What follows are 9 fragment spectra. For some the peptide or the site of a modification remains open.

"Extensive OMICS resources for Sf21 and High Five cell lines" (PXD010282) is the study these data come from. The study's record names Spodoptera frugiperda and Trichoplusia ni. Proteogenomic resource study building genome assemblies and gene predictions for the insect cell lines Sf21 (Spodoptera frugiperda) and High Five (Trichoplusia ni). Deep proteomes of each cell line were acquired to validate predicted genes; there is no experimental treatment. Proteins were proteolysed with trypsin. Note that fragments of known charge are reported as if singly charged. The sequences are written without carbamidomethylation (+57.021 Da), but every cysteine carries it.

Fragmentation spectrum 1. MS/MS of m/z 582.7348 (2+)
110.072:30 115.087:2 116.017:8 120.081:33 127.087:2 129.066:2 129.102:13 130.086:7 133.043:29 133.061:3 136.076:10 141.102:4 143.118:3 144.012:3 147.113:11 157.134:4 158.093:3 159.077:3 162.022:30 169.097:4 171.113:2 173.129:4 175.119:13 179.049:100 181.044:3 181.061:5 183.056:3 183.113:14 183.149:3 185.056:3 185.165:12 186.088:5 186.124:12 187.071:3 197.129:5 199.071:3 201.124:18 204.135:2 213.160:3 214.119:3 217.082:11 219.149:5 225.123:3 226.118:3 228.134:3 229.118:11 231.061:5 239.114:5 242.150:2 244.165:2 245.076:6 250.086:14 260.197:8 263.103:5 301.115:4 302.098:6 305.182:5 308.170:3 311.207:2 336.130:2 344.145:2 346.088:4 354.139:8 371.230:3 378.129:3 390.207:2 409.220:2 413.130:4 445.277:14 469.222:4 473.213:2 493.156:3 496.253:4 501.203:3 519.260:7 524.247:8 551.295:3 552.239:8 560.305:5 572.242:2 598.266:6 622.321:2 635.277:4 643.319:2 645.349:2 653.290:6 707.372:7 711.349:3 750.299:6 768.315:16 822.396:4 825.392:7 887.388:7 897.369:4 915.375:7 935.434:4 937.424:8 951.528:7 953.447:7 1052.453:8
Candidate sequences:
* DEGLHTDFAC [99%]
Assigned peaks:
y1 179.049
y2 250.086
b2 245.076
b3 302.098
b5 552.239
b6 653.290
b7 768.315
b8 915.375
b6-H2O 635.277
b8-H2O 897.369
a2 217.082
a5 524.247
a8 887.388
GLH internal 308.170
HTD-H2O internal 336.130
HTD internal 354.139
GLHT internal 409.220
imm(H) 110.072
imm(F) 120.081
imm(C(cam)) 133.043

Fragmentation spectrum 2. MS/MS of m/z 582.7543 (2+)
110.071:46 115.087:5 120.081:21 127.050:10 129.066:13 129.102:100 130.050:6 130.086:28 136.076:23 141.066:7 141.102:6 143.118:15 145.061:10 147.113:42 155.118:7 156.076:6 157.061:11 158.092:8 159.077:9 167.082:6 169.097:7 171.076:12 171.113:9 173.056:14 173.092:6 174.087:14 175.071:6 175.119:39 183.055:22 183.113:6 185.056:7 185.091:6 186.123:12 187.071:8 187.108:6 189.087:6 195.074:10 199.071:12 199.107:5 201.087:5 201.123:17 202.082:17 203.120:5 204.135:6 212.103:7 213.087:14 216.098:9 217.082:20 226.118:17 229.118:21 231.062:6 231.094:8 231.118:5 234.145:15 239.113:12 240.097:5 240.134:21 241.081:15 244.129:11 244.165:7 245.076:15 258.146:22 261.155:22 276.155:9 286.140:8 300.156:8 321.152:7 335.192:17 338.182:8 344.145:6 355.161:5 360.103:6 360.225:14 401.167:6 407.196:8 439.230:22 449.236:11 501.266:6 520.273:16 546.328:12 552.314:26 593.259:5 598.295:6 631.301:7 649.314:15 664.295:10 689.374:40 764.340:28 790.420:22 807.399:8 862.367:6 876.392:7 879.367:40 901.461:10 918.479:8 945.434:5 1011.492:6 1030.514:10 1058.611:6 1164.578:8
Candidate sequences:
* N[Deamidated]GLDDEANTSK [98%]
Assigned peaks:
y1 147.113
y2 234.145
y3 335.192
y4 449.236
y5 520.273
y6 649.314
y7 764.340
y8 879.367
b2 173.056
b3 286.140
b4 401.167
y1-H2O 129.102
y1-NH3 130.086
y6-H2O 631.301
a2 145.061
a3 258.146
LDD internal 344.145
DDE internal 360.103

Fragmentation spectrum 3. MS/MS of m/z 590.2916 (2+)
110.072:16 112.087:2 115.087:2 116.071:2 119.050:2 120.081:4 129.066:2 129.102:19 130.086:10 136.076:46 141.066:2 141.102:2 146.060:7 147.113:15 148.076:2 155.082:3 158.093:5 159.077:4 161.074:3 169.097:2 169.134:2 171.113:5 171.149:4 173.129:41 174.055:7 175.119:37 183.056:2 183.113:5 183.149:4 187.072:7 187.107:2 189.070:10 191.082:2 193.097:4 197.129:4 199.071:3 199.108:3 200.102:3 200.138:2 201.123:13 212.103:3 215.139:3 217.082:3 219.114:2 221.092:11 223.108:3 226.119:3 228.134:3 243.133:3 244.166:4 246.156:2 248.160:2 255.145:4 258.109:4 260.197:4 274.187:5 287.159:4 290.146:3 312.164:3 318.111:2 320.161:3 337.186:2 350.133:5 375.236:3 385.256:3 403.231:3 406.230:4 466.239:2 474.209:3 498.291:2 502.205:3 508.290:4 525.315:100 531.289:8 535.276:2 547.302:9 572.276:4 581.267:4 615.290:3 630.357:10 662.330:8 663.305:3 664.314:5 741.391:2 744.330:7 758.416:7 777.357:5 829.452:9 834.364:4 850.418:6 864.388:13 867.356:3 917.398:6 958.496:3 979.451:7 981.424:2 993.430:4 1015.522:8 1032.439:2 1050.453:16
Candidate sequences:
* SLESVEESATK [85%]
* something else [15%]
Assigned peaks:
y1 147.113
y2 248.160
y4 406.230
y5 535.276
y6 664.314
y8 850.418
y9 979.451
b2 201.123
y1-H2O 129.102
y1-NH3 130.086
b2-H2O 183.113
a2 173.129

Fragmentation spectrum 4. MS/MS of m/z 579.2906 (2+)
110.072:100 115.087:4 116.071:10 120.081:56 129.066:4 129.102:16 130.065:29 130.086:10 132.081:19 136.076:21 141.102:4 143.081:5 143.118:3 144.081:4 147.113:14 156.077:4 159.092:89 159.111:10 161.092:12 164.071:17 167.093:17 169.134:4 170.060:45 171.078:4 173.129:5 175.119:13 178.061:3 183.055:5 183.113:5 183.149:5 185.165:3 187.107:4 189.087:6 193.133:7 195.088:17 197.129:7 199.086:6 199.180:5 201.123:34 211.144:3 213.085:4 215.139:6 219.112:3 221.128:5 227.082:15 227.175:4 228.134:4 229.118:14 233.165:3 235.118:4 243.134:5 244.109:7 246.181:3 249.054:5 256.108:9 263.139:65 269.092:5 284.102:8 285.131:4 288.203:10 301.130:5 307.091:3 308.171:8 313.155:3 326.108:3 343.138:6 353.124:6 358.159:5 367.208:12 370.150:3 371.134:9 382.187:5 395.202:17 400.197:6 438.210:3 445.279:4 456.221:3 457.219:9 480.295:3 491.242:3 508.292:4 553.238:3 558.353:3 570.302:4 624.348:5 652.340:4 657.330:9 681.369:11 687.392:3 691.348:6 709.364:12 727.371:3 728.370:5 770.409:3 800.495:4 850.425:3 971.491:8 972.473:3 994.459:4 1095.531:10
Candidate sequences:
* WGGSLSIGHPF [99%]
Assigned peaks:
y2 263.139
y3 400.197
y4 457.219
y5 570.302
y6 657.330
y7 770.409
y10 971.491
b2 244.109
b3 301.130
y3-H2O 382.187
b4-H2O 370.150
IGH internal 308.171
SIGH internal 395.202
imm(H) 110.072
imm(F) 120.081
imm(W) 159.092

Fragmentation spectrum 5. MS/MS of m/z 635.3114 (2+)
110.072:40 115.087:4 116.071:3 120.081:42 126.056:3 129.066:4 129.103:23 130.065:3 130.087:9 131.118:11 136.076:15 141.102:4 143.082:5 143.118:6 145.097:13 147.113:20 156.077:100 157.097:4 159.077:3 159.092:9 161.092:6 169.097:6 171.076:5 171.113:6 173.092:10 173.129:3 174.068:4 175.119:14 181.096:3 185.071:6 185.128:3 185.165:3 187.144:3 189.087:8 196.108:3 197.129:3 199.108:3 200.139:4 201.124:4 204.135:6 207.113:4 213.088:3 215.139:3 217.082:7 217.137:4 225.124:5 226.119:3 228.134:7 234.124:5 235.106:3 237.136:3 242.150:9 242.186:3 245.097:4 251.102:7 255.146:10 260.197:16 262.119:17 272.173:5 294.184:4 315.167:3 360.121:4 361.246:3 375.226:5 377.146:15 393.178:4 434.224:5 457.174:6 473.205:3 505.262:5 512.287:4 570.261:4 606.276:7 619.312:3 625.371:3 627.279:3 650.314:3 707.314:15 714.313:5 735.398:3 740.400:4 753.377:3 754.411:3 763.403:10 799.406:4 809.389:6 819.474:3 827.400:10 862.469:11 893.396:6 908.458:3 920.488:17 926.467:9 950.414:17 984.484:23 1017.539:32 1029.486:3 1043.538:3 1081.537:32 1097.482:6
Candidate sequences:
* TSPPM[Oxidation]DLGSLVH [95%]
Assigned peaks:
y1 156.077
y2 255.146
y5 512.287
y6 625.371
y7 740.400
y9 984.484
y10 1081.537
b2 189.087
y2-H2O 237.136
y9-CH4SO 920.488
y10-CH4SO 1017.539
b2-H2O 171.076
a2 161.092
PM[Oxidation]D internal 360.121
PPM[Oxidation]D internal 457.174
PM[Oxidation]DL internal 473.205
PPM[Oxidation]DL internal 570.261
PPM[Oxidation]DLG internal 627.279
imm(H) 110.072

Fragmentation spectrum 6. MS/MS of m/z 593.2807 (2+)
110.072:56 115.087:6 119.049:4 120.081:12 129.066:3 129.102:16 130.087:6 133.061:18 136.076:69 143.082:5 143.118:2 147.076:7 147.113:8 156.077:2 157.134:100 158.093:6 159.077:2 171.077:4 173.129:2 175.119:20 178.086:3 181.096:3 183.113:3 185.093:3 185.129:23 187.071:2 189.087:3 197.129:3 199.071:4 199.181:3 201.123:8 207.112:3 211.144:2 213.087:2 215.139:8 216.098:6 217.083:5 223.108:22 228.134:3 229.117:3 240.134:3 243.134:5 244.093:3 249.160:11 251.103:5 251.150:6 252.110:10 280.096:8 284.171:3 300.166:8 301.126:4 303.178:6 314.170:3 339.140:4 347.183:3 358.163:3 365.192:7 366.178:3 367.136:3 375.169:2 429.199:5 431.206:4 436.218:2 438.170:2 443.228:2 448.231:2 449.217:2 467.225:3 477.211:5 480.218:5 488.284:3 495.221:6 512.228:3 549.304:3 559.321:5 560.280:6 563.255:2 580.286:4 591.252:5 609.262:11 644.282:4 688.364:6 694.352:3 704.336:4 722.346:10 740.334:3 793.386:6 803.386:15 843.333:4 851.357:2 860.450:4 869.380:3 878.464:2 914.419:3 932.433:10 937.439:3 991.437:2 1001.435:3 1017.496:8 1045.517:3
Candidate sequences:
* AIEDIHNLM[Oxidation]N [60%]
* something else [40%]
Assigned peaks:
y1 133.061
y2 280.096
y5 644.282
y8 1001.435
b2 185.129
b3 314.170
b4 429.199
b7 793.386
y2-CH4SO 216.098
y3-H2O 375.169
y4-CH4SO 443.228
y5-CH4SO 580.286
y6-NH3 740.334
y8-CH4SO 937.439
a2 157.134
IED internal 358.163
IHN internal 365.192
DIH internal 366.178
DIHN internal 480.218
EDIH internal 495.221
HNLM[Oxidation] internal 512.228
imm(H) 110.072

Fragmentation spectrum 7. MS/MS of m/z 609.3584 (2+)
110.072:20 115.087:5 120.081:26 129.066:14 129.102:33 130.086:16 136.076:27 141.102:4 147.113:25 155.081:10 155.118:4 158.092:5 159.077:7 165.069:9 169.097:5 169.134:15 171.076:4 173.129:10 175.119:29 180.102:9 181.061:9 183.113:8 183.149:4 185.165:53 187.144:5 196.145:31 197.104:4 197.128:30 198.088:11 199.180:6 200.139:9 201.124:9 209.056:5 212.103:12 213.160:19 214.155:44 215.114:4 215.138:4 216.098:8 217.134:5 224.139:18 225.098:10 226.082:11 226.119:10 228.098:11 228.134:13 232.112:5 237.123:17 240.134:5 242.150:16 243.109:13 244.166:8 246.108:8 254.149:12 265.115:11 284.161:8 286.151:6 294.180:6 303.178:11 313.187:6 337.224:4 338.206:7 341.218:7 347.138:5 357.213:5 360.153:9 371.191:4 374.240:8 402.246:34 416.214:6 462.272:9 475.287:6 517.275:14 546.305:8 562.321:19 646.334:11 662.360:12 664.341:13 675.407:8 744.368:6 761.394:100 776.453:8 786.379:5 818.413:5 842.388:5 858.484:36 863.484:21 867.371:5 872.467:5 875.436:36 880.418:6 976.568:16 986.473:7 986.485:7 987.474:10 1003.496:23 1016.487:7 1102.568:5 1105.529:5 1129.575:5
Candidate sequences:
* QIISTISTNLK [99%]
Assigned peaks:
y1 147.113
y3 374.240
y4 475.287
y5 562.321
y6 675.407
y6++ 338.206
y7 776.453
y8 863.484
y9 976.568
b2 242.150
y1-H2O 129.102
y1-NH3 130.086
y3-NH3 357.213
b2-H2O 224.139
b3-H2O 337.224
a2 214.155

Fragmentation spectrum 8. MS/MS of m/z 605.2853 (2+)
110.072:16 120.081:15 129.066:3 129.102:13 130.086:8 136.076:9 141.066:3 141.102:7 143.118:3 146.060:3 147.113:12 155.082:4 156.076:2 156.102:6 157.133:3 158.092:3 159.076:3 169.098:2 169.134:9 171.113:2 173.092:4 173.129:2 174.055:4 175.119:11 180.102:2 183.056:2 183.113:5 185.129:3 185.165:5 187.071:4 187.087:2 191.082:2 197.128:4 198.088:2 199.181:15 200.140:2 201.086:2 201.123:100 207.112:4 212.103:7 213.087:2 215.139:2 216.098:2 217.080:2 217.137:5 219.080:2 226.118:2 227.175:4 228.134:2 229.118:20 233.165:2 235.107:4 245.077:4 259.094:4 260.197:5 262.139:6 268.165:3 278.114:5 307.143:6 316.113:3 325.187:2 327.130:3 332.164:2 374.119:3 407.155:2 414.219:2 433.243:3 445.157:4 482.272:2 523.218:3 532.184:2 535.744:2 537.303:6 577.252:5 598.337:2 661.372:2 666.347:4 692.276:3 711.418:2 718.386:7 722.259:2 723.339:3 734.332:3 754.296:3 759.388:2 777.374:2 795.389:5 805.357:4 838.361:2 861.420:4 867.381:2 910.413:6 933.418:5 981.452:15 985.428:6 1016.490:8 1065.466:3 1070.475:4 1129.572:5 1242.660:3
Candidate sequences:
* DIADEESW[Trp->Kynurenin]IK [90%]
Assigned peaks:
y1 147.113
y2 260.197
y4 537.303
y5 666.347
y6 795.389
y7 910.413
y8 981.452
b2 229.118
y1-H2O 129.102
y1-NH3 130.086
y3-NH3 433.243
y6-H2O 777.374
a2 201.123
ADE internal 316.113
DEE internal 374.119
ESW[Trp->Kynurenin] internal 407.155
ADEE internal 445.157

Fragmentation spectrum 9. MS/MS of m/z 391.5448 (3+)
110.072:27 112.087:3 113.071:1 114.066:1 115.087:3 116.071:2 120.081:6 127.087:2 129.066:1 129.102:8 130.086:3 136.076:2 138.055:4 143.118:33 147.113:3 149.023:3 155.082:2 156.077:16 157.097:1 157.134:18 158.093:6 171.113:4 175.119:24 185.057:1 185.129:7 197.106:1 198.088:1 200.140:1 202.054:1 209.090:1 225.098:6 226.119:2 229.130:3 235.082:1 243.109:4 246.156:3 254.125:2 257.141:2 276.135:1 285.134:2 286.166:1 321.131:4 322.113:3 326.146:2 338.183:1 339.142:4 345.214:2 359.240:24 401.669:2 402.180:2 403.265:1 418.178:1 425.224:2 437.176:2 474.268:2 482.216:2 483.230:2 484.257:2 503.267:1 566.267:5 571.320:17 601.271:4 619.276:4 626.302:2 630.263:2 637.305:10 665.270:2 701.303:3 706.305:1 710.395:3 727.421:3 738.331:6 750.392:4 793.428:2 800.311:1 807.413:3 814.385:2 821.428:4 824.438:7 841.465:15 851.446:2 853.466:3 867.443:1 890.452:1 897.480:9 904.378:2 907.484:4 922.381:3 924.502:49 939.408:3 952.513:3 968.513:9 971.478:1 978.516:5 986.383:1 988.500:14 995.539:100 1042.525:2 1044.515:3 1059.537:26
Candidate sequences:
* LAM[Oxidation]NRPDLAR [99%]
Assigned peaks:
y1 175.119
y2 246.156
y3 359.240
y4 474.268
y5 571.320
y5++ 286.166
y6 727.421
y7 841.465
y8 988.500
y9 1059.537
b2 185.129
b7 814.385
y1-NH3 158.093
y2-NH3 229.130
y6-NH3 710.395
y7-NH3 824.438
y8-CH4SO 924.502
y8-NH3 971.478
y9-CH4SO 995.539
b7-CH4SO 750.392
a2 157.134
NRPD internal 483.230
imm(R-NH3) 112.087